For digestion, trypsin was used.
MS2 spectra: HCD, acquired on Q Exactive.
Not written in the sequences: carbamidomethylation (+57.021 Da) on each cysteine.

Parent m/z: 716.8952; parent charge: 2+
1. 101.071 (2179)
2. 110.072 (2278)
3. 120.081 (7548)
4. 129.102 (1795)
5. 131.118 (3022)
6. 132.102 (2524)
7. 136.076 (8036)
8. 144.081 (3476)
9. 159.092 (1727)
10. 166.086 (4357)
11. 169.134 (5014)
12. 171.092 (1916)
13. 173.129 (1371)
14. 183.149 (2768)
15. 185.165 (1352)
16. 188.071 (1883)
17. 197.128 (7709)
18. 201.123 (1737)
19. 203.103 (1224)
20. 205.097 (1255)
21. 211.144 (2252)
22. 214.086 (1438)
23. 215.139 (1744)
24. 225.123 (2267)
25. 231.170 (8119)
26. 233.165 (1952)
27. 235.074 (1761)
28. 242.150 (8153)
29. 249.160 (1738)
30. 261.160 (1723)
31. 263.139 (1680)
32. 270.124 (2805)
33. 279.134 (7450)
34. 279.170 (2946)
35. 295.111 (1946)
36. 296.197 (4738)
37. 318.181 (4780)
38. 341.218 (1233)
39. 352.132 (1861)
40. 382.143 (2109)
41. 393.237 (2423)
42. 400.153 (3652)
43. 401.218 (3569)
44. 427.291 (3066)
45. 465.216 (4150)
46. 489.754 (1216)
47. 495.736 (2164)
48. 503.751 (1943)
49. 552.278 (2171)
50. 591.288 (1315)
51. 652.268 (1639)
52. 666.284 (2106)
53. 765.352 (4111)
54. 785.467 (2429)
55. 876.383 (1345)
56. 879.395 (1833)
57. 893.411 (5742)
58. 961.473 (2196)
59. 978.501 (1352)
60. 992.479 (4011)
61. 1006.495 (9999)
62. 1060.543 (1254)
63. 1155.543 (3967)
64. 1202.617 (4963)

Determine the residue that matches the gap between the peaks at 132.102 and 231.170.
The peaks are 99.068 apart, matching valine (V) with residue mass 99.068.

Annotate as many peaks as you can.
132.102 (y1 +L); 231.170 (y2 +V); 427.291 (y4 +PV); 242.150 (b2 +LQ); 341.218 (b3 +V); 893.411 (b8); 1006.495 (b9 +I); 503.751 (b9^2); 552.278 (b10^2 +P); 1202.617 (b11 +V); 225.123 (b2-NH3); 876.383 (b8-NH3); 978.501 (a9); 296.197 (int. PVV); 101.071 (Q immonium); 110.072 (H immonium)

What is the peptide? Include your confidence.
{"LQVDNGHEIPVVL": 0.99}

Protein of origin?
Effector protein A (lepA, Q6X1Y8), residues 667 to 679 (shared; other genes: 2).

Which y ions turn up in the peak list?
y1, y2 and y4.